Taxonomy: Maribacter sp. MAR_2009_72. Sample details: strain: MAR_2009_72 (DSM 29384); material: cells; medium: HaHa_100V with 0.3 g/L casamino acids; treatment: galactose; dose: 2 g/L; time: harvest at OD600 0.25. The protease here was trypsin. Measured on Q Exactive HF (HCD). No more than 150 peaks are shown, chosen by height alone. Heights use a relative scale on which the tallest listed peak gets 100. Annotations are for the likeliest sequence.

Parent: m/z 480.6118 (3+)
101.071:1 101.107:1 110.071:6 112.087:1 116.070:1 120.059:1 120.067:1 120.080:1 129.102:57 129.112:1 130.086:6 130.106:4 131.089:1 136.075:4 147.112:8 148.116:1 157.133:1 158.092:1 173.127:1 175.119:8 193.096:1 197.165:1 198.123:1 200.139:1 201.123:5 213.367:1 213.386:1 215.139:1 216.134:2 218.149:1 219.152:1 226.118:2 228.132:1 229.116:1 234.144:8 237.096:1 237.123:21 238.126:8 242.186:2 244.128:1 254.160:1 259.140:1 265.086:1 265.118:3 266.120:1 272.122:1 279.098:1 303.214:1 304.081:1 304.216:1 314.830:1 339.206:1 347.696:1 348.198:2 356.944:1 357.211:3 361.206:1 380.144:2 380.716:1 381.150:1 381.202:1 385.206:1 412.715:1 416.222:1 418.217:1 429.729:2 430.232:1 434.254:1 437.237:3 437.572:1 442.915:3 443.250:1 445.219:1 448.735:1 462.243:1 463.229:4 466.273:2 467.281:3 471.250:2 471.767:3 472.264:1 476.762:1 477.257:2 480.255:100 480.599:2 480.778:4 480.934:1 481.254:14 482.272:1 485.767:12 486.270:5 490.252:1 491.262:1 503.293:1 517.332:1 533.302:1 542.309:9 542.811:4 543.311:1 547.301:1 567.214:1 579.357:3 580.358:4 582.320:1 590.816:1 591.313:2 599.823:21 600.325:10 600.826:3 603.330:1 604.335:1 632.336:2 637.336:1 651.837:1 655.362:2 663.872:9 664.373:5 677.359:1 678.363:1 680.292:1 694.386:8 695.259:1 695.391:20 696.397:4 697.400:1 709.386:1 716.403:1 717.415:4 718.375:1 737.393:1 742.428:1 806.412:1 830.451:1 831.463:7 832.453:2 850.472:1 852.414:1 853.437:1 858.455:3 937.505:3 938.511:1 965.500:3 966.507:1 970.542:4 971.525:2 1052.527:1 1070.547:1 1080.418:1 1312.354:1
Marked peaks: [(147.112, "y1 +K"), (234.144, "y2 +S"), (437.237, "y8++"), (485.767, "y9++ +P"), (542.309, "y10++ +I"), (599.823, "y11++ +D"), (663.872, "y12++ +K"), (442.915, "y12+++"), (242.186, "b2 +IK"), (357.211, "b3 +D"), (547.301, "b10++"), (129.102, "y1-H2O"), (130.086, "y1-NH3"), (216.134, "y2-H2O"), (476.762, "y9-H2O++"), (477.257, "y9-NH3++"), (533.302, "y10-H2O++"), (590.816, "y11-H2O++"), (591.313, "y11-NH3++"), (655.362, "y12-NH3++"), (339.206, "b3-H2O"), (466.273, "b8-H2O++"), (480.255, "internal PRPE"), (482.272, "internal DIPR"), (101.107, "imm K"), (112.087, "imm R-NH3"), (129.112, "imm R"), (130.106, "y1-H2O M+1"), (131.089, "y1-NH3 M+1"), (148.116, "y1 M+1"), (443.250, "y12+++ M+1"), (486.270, "y9++ M+1"), (542.811, "y10++ M+1"), (543.311, "y10++ M+2"), (600.325, "y11++ M+1"), (600.826, "y11++ M+2"), (664.373, "y12++ M+1")]
Possible identities:
1. IKDIPRPEGSISK (0.99)
Formula: C63H110N18O20; Mass error: -0.6 ppm; Backbone bonds with an ion: 8 of 12; From protein: Gliding motility-associated protein GldM (SAMN05192540_0620, A0A1H4JWF0); Neutral mass: 1438.814 Da